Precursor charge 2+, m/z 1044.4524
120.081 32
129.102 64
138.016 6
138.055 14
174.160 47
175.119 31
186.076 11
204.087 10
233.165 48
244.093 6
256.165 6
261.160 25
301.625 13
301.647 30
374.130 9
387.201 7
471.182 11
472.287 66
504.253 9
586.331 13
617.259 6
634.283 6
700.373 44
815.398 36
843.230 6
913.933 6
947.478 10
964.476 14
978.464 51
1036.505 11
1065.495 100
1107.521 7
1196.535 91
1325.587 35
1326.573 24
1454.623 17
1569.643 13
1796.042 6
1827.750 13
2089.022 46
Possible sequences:
1) FLGSNDEEMSYDNNPSIR	99%
Molecular formula: C87H130N24O34S; Error: +0.0 ppm; Bonds covered: 12 of 17; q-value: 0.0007; Observed mass: 2086.890 Da
Peak assignments:
m/z 120.081: Imm-F
m/z 175.119: y1
m/z 233.165: a2
m/z 261.160: b2
m/z 374.130: int. GSND
m/z 387.201: b4-H2O
m/z 472.287: y4
m/z 586.331: y5
m/z 617.259: b6-NH3
m/z 634.283: b6
m/z 700.373: y6
m/z 815.398: y7
m/z 978.464: y8
m/z 1065.495: y9
m/z 1196.535: y10
m/z 1325.587: y11
m/z 1454.623: y12
m/z 1569.643: y13
m/z 1827.750: y16

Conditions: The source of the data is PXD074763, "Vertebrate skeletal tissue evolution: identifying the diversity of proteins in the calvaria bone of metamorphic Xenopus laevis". The sample analysed here came from Xenopus laevis. The sample: material: calvaria bone (frontoparietal); time: stage NF60 (metamorphic tadpole). The proteins had been digested by trypsin. Data were collected on Q Exactive HF-X. Processing: isotope clusters collapsed and converted to charge 1; other peaks left as measured.